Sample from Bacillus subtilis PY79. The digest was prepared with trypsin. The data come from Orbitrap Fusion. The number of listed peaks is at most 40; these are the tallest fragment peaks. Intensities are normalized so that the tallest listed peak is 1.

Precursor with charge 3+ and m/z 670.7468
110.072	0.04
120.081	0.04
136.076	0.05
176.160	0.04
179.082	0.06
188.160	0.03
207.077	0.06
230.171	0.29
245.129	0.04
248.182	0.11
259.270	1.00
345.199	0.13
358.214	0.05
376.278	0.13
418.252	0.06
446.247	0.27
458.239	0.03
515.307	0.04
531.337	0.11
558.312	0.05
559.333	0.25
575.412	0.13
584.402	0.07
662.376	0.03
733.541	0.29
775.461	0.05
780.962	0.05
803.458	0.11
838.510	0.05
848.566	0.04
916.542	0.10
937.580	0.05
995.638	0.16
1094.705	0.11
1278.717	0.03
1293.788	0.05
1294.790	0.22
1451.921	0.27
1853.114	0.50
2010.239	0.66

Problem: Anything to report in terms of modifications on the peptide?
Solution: Yes. Modification(s): a TMT 6/10/11-plex tag on the N-terminus, a TMT 6/10/11-plex tag on K10 and a TMT 6/10/11-plex tag on K11.

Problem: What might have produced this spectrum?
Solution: [+229.1629]-DTIPFLVFDK[+229.1629]K[+229.1629]
Confidence in the match: almost certain, 99%

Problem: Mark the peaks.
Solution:
120.081	imm F
230.171	whole tag
345.199	b1
358.214	internal-IPF
376.278	y1
418.252	a2
446.247	b2
531.337	a3
559.333	b3
733.541	y2
775.461	a5
803.458	b5
848.566	y3
916.542	b6
995.638	y4
1094.705	y5
1451.921	y8
2010.239	p

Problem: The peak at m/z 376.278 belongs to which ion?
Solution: Identity of m/z 376.278: y1 - the last residue (K), charge 1+.

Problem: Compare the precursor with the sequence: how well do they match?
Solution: Taking 670.7463 as the calculated m/z, the error equals +0.8 ppm.

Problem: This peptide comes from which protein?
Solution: Spore coat protein Y (cotY, Q08311), residues 49 to 59.